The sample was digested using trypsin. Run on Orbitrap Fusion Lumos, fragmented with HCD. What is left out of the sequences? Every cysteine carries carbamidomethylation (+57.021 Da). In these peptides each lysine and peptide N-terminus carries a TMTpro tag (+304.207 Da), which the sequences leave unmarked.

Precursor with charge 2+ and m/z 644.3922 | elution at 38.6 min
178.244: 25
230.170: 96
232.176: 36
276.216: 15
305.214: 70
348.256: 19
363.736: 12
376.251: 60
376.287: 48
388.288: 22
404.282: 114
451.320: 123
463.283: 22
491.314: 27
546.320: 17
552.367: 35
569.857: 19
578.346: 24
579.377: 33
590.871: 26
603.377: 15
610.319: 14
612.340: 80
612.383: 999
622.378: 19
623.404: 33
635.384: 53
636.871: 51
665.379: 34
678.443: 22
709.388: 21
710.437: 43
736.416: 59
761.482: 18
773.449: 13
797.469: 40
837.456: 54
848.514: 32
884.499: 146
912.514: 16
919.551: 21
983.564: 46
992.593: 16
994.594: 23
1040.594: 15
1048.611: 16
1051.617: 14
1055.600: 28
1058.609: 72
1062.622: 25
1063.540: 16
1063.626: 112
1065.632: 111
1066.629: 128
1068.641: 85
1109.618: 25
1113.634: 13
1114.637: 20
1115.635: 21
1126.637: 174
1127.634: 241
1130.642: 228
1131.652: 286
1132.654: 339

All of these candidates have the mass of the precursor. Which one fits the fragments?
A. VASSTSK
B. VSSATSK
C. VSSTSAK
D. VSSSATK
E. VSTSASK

It's D: VSSSATK.

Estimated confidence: 0.99
Peak labels:
- y1, 451.320
- y2, 552.367
- y3, 623.404
- y4, 710.437
- y5, 797.469
- y6, 884.499
- b1, 404.282
- b2, 491.314
- b3, 578.346
- b4, 665.379
- b5, 736.416
- b6, 837.456
- a1, 376.287
- precursor-H2O^2, 635.384
- cleaved tag, 305.214